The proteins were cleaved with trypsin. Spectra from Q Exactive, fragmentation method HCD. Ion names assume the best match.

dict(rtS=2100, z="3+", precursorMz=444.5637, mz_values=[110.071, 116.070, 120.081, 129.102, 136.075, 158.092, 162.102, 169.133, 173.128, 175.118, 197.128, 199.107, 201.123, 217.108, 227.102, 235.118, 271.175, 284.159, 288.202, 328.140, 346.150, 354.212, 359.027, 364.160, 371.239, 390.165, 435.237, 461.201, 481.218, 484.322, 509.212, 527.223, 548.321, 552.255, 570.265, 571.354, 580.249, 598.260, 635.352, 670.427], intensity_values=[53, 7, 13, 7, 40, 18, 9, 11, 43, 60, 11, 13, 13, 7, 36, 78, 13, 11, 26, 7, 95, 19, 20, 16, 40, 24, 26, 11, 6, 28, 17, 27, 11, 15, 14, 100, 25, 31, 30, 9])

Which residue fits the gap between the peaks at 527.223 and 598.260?
The step is 71.037; alanine (A) has residue mass 71.037 and matches it.

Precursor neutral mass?
Computed: 1330.669 Da. Method: (m/z − 1.00728) × 3.

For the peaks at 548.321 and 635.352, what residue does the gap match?
The peaks are 87.031 apart, matching serine (S) with residue mass 87.032.

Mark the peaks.
y1 +R at 175.118; y2 +L at 288.202; y3 +M[Oxidation] at 435.237; y4 +L at 548.321; y5 +S at 635.352; b2 +HP at 235.118; b3 +E at 364.160; b4 +Y at 527.223; b5 +A at 598.260; y1-NH3 at 158.092; y2-NH3 at 271.175; y3-CH4SO at 371.239; y4-CH4SO at 484.322; y5-CH4SO at 571.354; y6-CH4SO at 670.427; b2-H2O at 217.108; b3-H2O at 346.150; b4-H2O at 509.212; b5-H2O at 580.249; a5 at 570.265; internal SL-CO at 173.128; internal PE-CO at 199.107; internal SL at 201.123; internal PE at 227.102; internal PEY at 390.165; internal PEYA at 461.201; immonium H at 110.071; immonium Y at 136.075

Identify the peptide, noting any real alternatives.
HPEYAVSLM[Oxidation]LR
Probability correct: 0.99

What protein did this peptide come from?
Albumin (ALB, A0A6I9IHM8), residues 361 to 371.